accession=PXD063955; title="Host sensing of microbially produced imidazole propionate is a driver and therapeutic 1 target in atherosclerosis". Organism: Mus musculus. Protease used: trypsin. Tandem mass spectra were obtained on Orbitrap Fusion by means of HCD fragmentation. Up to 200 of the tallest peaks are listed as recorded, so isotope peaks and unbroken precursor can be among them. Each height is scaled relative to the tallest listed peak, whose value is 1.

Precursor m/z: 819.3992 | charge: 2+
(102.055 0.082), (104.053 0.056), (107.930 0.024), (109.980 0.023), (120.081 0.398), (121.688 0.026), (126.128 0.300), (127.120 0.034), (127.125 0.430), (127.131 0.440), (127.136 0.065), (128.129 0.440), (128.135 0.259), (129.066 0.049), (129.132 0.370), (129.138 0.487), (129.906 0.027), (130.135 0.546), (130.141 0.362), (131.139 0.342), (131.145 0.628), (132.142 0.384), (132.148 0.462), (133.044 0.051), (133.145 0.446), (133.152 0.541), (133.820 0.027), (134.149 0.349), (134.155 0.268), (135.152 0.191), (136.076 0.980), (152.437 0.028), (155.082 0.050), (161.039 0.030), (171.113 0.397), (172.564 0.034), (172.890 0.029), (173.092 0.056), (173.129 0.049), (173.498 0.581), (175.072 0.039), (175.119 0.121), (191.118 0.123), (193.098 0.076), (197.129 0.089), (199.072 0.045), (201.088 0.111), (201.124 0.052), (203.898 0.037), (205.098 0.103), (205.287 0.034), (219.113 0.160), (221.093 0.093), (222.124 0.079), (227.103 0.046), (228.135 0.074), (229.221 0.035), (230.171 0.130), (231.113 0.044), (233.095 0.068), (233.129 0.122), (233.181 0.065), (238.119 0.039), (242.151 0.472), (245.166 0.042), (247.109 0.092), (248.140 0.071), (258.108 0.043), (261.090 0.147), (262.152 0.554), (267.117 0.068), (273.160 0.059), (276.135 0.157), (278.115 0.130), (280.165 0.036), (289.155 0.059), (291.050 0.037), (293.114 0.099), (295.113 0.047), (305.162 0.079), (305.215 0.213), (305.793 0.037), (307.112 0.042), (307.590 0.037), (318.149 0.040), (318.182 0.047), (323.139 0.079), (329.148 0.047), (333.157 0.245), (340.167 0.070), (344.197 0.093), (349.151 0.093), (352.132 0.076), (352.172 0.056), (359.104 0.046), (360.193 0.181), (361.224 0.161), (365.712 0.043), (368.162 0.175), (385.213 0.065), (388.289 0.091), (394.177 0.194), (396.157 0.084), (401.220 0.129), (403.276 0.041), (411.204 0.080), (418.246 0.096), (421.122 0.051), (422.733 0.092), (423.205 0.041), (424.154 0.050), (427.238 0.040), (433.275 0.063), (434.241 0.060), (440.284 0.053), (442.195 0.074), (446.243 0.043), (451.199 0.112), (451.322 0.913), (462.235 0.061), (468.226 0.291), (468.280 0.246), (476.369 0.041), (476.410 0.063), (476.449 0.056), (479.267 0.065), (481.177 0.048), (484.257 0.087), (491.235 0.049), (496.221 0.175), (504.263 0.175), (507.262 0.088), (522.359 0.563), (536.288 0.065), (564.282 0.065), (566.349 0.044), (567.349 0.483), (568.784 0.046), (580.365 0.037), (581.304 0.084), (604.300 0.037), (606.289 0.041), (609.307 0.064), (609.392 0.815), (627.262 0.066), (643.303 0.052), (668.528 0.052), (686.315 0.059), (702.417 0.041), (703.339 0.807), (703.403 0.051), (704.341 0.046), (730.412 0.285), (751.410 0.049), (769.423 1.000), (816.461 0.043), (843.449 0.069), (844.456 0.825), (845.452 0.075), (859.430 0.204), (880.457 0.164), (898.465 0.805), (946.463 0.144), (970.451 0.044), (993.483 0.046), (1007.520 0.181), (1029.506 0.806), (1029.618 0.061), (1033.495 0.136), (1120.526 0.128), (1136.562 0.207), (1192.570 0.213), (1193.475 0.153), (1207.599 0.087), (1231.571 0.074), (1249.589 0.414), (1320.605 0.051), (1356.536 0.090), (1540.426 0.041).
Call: IGAFGYMEC(cam)SAK(tmtpro) [confident]
Formula: C66[13C]7H113N15[15N]2O21S2; Theoretical neutral mass: 1636.7914 Da; Error: -4.6 ppm; Share of listed intensity explained: 59%; Backbone bonds with an ion: 10 of 11; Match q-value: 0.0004; Protein: Transforming protein RhoA (Rhoa, Q9QUI0); Species: Mus musculus
Identified fragments:
mz,ion
451.322,y(1) +K(tmtpro)
522.359,y(2) +A
609.392,y(3) +S
769.423,y(4) +C(cam)
898.465,y(5) +E
1029.506,y(6) +M
1192.570,y(7) +Y
1249.589,y(8) +G
171.113,b(2) +IG
242.151,b(3) +A
446.243,b(5) +FG
609.307,b(6) +Y
751.410,y(4)-18
880.457,y(5)-18
1231.571,y(8)-18
418.246,a(5)
129.066,internal GA
191.118,internal AF-28
193.098,internal GY-28
205.098,internal FG
219.113,internal AF
221.093,internal GY
233.095,internal ME-28
261.090,internal ME
267.117,internal YM-28
276.135,internal GAF
295.113,internal YM
333.157,internal GAFG
352.132,internal GYM
368.162,internal FGY
421.122,internal MEC(cam)
424.154,internal YME
481.177,internal GYME
102.055,immonium E
104.053,immonium M
120.081,immonium F
133.044,immonium C(cam)
136.076,immonium Y
305.215,tag ion
126.128,tag reporter
127.120,tag reporter
127.125,tag reporter
127.131,tag reporter
127.136,tag reporter
128.129,tag reporter
128.135,tag reporter
129.132,tag reporter
129.138,tag reporter
130.135,tag reporter
130.141,tag reporter
131.139,tag reporter
131.145,tag reporter
132.142,tag reporter
132.148,tag reporter
133.145,tag reporter
133.152,tag reporter
134.149,tag reporter
134.155,tag reporter
135.152,tag reporter